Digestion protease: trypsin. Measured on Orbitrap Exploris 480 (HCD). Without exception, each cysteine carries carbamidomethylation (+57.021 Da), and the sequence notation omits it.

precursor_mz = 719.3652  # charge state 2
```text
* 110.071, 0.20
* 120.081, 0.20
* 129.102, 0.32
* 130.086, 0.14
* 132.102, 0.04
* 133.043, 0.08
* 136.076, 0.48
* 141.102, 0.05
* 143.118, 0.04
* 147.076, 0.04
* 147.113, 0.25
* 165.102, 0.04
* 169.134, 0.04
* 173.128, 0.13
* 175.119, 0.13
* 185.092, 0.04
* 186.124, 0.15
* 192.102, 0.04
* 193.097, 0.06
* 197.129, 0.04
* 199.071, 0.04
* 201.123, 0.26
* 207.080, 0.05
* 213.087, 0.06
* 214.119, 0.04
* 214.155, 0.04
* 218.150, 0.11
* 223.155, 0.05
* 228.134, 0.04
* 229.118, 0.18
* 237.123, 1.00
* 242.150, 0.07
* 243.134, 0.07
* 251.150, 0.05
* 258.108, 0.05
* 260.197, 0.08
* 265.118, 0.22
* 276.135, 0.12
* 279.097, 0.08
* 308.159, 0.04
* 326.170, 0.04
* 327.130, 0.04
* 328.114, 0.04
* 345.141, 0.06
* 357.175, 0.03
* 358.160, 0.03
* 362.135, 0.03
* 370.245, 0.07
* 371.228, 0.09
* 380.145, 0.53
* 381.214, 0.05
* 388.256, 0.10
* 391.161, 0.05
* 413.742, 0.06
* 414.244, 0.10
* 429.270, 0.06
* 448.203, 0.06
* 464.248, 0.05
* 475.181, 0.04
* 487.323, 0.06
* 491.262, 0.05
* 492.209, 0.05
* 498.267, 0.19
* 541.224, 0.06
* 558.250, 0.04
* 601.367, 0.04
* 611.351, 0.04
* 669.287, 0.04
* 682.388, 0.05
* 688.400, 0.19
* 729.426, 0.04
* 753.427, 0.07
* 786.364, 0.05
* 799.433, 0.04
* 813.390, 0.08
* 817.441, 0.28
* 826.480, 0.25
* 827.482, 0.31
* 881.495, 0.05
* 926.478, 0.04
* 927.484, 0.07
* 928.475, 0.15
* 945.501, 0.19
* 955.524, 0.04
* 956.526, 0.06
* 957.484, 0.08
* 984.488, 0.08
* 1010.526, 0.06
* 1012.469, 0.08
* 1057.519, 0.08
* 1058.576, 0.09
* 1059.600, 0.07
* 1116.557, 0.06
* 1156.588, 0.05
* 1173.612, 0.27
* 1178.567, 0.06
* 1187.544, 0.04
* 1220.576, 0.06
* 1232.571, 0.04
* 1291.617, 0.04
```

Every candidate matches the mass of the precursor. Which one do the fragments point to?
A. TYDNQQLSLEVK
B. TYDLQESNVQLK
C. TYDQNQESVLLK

Pick B, TYDLQESNVQLK. Matched b and y fragment ions: 6 for A, 13 for B and 7 for C.

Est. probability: 99%
What each peak is: 129.10 is y1-18; 130.09 is y1-17; 136.08 is immonium Y; 147.11 is y1; 186.12 is internal NV-28; 201.12 is internal DL-28; 214.12 is internal NV; 214.16 is internal LQ-28; 228.13 is internal VQ; 229.12 is internal DL; 237.12 is a2; 242.15 is internal LQ; 258.11 is internal QE; 260.20 is y2; 265.12 is b2; 279.10 is internal YD; 327.13 is internal QES-18; 345.14 is internal QES; 357.18 is internal DLQ; 362.14 is b3-18; 370.25 is y3-18; 371.23 is y3-17; 380.15 is b3; 388.26 is y3; 464.25 is y8-18^2; 487.32 is y4; 601.37 is y5; 688.40 is y6; 799.43 is y7-18; 817.44 is y7; 927.48 is y8-18; 928.48 is y8-17; 945.50 is y8; 1058.58 is y9; 1156.59 is y10-17; 1173.61 is y10; 1291.62 is b11